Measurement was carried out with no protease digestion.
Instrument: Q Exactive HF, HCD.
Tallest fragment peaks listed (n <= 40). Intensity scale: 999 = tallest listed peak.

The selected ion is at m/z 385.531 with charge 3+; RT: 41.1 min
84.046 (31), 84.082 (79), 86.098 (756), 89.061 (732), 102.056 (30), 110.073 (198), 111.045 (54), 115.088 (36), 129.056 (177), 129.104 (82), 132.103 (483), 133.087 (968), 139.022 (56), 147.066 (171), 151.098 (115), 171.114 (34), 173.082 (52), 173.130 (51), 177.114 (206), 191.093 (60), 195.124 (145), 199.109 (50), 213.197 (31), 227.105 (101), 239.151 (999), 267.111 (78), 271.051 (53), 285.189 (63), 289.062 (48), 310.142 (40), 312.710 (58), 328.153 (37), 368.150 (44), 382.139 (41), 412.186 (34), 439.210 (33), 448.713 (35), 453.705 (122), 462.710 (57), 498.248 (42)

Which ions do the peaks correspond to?
ion	m/z
y1	132.103
b2	267.111
b3	382.139
b7++	412.186
b8++	462.710
b8-H2O++	453.705
int PET-H2O	310.142
int PET	328.153
E-H2O immonium	84.046
K-NH3 immonium	84.082
L/I immonium	86.098
E immonium	102.056
H immonium	110.073

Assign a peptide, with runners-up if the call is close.
1. HEDKSPETVL (0.99)

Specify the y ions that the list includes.
y1.

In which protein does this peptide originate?
Ubiquitin carboxyl-terminal hydrolase 25 (USP25, Q9UHP3), residues 768 to 777.

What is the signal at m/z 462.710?
At m/z 462.710 the ion is b8++, which denotes the first 8 residues (HEDKSPET), charge 2+.

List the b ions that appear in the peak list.
b2, b3, b7 and b8.